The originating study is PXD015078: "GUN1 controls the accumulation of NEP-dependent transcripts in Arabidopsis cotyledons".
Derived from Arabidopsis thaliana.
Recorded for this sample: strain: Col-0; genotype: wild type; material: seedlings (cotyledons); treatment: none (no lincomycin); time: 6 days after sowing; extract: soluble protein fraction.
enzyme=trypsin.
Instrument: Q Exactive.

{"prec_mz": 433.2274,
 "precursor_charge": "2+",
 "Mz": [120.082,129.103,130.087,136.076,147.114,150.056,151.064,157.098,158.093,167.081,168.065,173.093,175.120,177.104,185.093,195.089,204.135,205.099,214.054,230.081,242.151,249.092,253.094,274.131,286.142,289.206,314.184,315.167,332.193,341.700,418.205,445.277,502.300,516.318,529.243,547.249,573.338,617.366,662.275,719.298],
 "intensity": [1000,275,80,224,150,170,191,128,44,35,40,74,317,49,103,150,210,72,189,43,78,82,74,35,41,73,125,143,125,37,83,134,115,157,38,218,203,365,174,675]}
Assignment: TM(ox)TALQGK (prob. 99%)
PTMs: oxidation on M2
Chemical formula: C35H64N10O13S
Calculated mass: 864.4375 Da
Cleavages seen: 6 of 7
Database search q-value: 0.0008
Protein: T-complex protein 1 subunit gamma (CCT3, Q84WV1)
Species: Arabidopsis thaliana
Labelled peaks: 147.11 = y1 | 204.14 = y2 | 332.19 = y3 | 445.28 = y4 | 516.32 = y5 | 617.37 = y6 | 249.09 = b2 | 129.10 = y1-H2O | 130.09 = y1-NH3 | 314.18 = y3-H2O | 315.17 = y3-NH3 | 185.09 = b2-CH4SO | 286.14 = b3-CH4SO